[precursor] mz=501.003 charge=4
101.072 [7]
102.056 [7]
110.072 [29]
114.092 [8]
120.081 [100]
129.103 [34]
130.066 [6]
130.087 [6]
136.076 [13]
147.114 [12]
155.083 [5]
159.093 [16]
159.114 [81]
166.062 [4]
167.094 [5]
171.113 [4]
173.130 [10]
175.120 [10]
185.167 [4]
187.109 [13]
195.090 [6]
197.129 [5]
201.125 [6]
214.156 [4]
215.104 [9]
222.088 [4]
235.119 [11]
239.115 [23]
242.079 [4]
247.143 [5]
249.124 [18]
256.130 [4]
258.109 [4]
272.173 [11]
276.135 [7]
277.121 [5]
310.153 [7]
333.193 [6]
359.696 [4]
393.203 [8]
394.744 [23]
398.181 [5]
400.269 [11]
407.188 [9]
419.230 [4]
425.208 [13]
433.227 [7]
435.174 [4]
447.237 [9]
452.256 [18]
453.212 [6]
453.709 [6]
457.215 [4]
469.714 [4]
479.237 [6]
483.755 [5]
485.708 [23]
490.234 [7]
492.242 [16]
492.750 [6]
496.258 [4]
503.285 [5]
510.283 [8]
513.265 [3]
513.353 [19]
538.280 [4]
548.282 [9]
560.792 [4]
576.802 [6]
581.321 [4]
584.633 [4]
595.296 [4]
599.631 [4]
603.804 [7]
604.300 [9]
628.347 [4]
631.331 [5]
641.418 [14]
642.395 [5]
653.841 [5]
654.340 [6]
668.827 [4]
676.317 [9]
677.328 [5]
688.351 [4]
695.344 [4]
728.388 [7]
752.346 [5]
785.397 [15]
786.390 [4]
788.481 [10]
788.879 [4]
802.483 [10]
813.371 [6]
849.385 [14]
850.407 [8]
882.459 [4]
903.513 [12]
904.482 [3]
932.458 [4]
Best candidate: SVTHAFKPHFPGM[+15.9949]TNWK (confidence 0.99)
Modified residues: oxidation on M13 | Chemical formula: C93H133N25O23S | Theoretical neutral mass: 1999.9727 Da | Matched intensity: 41% | Backbone bonds with an ion: 10 of 16 | Protein's organism: Saccharomyces cerevisiae | Neutral mass: 1999.983 Da | Stretches of unproven order: S1-V2, T3-H4, F6-F10
Ion assignments: imm. H (110.072); imm. F (120.081); y1-H2O (129.103); y1-NH3 (130.087); y1 (147.114); imm. W (159.093); a2 (159.114); b2 (187.109); THA internal (310.153); y2 (333.193); b4 (425.208); y3 (447.237); b5 (496.258); FKPH internal (510.283); y4 (548.282); b10++ (576.802); b12++ (653.841); b12++ iso1 (654.340); y6 (752.346); y7-CH4SO (785.397); y13++ (788.879); y7 (849.385)

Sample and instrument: Derived from Saccharomyces cerevisiae. Recorded for this sample: material: mitochondria; genotype: fmp40 deletion; method: Orbitrap Exploris 480, DDA positive mode. Proteins were digested with trypsin. MS/MS fragmentation: HCD.